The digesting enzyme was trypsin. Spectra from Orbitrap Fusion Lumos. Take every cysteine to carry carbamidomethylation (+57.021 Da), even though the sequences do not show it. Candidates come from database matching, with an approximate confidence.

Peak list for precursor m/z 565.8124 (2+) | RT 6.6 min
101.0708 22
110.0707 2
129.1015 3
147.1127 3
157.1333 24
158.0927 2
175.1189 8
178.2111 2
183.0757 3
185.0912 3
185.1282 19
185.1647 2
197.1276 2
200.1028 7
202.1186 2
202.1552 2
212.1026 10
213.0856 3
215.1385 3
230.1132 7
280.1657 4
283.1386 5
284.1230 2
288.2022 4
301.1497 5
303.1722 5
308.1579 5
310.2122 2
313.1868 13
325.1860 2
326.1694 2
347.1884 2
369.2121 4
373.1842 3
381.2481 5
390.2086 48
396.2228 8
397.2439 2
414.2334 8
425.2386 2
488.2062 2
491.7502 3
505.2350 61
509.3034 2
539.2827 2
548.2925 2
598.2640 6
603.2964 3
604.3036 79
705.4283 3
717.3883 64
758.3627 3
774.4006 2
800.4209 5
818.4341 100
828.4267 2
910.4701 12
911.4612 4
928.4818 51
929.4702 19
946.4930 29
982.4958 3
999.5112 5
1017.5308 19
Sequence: LAQTLVDSGAR (confidence 0.99)
Modifications: none
Calculated monoisotopic mass: 1129.6091 Da
Share of listed intensity explained: 85%
Observed mass: 1129.610 Da
Residues whose order the peaks leave open: S8-A10
Fragment annotation:
101.0708 22 imm(Q)
110.0707 2 unknown
129.1015 3 unknown
147.1127 3 unknown
157.1333 24 a2
158.0927 2 y1-NH3
175.1189 8 y1
178.2111 2 unknown
183.0757 3 unknown
185.0912 3 unknown
185.1282 19 b2
185.1647 2 unknown
197.1276 2 int. TL-H2O
200.1028 7 int. AQ
202.1186 2 int. QT-CO
202.1552 2 unknown
212.1026 10 int. QT-H2O
213.0856 3 unknown
215.1385 3 int. TL
230.1132 7 int. QT
280.1657 4 unknown
283.1386 5 int. AQT-H2O
284.1230 2 unknown
288.2022 4 unknown
301.1497 5 int. AQT
303.1722 5 unknown
308.1579 5 unknown
310.2122 2 unknown
313.1868 13 b3
325.1860 2 unknown
326.1694 2 unknown
347.1884 2 unknown
369.2121 4 unknown
373.1842 3 y4-NH3
381.2481 5 unknown
390.2086 48 y4
396.2228 8 b4-H2O
397.2439 2 unknown
414.2334 8 b4
425.2386 2 unknown
488.2062 2 y5-NH3
491.7502 3 unknown
505.2350 61 y5
509.3034 2 b5-H2O
539.2827 2 unknown
548.2925 2 unknown
598.2640 6 unknown
603.2964 3 unknown
604.3036 79 y6
705.4283 3 unknown
717.3883 64 y7
758.3627 3 unknown
774.4006 2 unknown
800.4209 5 y8-H2O
818.4341 100 y8
828.4267 2 unknown
910.4701 12 unknown
911.4612 4 unknown
928.4818 51 y9-H2O
929.4702 19 y9-NH3
946.4930 29 y9
982.4958 3 unknown
999.5112 5 y10-H2O
1017.5308 19 y10